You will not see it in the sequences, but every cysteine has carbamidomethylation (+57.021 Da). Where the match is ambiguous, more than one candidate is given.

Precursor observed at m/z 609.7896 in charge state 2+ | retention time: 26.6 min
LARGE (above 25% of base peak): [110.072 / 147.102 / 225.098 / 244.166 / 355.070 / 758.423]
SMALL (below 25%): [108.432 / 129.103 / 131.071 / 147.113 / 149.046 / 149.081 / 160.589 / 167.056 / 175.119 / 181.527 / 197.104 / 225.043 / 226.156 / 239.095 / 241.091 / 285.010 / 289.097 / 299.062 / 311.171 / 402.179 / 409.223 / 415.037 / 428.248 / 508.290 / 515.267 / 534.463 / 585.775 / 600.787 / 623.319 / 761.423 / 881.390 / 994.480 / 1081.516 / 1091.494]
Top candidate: HSLEEDVAYR
Reliability: 99%
Also possible: nothing close
Elemental formula: C52H79N15O19; Error: -2.5 ppm; Intensity explained: 33%; Backbone bonds with an ion: 7 of 9; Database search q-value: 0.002; Neutral mass: 1217.565 Da; Peptide ends: one end was not made by the enzyme
Labelled peaks: 110.07 [immonium H], 175.12 [y(1)], 197.10 [a(2)], 225.10 [b(2)], 409.22 [y(3)], 508.29 [y(4)], 600.79 [p-H2O 2+], 623.32 [y(5)], 881.39 [b(8)], 994.48 [y(8)], 1081.52 [y(9)]

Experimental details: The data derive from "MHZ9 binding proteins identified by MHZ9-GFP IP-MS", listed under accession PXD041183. Material from Oryza sativa was analysed. Conditions of this sample: material: etiolated seedlings; treatment: ethylene; dose: 10 μL/L; time: 8 h ethylene, 2-day-old seedlings; extract: GFP-Trap immunoprecipitation. Peptides were generated by digestion with trypsin. Mass spectrometer used: Q Exactive.